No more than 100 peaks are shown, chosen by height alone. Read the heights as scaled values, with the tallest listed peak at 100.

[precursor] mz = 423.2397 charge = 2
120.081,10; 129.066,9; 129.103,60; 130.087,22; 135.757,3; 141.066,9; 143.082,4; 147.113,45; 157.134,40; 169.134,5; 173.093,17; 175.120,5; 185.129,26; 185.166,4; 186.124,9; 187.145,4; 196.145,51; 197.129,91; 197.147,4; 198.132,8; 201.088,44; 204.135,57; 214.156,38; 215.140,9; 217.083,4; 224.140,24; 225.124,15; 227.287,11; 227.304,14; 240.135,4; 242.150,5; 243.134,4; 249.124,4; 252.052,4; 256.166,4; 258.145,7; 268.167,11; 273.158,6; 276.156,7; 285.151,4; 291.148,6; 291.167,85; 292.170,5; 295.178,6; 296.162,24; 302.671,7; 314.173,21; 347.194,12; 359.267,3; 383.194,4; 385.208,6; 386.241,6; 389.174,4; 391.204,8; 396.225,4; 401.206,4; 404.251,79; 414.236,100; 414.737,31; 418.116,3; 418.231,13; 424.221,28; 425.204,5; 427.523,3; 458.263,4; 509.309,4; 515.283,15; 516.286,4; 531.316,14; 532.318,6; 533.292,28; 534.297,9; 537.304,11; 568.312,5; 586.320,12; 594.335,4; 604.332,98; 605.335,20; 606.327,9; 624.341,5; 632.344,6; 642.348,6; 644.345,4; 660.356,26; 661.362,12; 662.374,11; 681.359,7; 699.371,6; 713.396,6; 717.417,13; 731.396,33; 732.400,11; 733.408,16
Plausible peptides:
1. QLAELSGK, near certain
Mods: none | Formula: C36H64N10O13 | Theoretical neutral mass: 844.4654 Da | Intensity explained: 66% | Bond coverage: 7 of 7 | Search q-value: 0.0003 | Measured neutral mass: 844.465 Da | Order taken from the database: none
Peak labels: y1-H2O at 129.103, y1-NH3 at 130.087, y1 at 147.113, internal-LA-CO at 157.134, internal-AE-CO at 173.093, internal-LA at 185.129, y2-H2O at 186.124, internal-AE at 201.088, y2 at 204.135, a2 at 214.156, internal-EL-CO at 215.140, b2-H2O at 224.140, b2-NH3 at 225.124, b2 at 242.150, internal-EL at 243.134, y5-H2O++ at 258.145, y3-H2O at 273.158, y3 at 291.167, y3 13C at 292.170, b3-H2O at 295.178, b3-NH3 at 296.162, y6++ at 302.671, internal-LAE at 314.173, y4-H2O at 386.241, internal-AELS at 401.206, y4 at 404.251, parent-H2O++ at 414.236, parent-H2O++ 13C at 414.737, b4-NH3 at 425.204, y5-H2O at 515.283, y5-H2O 13C at 516.286, y5 at 533.292, y5 13C at 534.297, b5-H2O at 537.304, y6-H2O at 586.320, y6 at 604.332, y6 13C at 605.335, b6-H2O at 624.341, b6 at 642.348, b7-H2O at 681.359, b7 at 699.371, y7 at 717.417

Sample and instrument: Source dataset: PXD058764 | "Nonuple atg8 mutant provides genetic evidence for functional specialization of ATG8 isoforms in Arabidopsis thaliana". The sample is from Arabidopsis thaliana. Conditions of this sample: strain: Col-0; material: seedlings, 7-day-old; extract: streptavidin pull-down of biotinylated proteins, on-bead trypsin digest. Digestion: trypsin. Instrument: Orbitrap Exploris 480, HCD.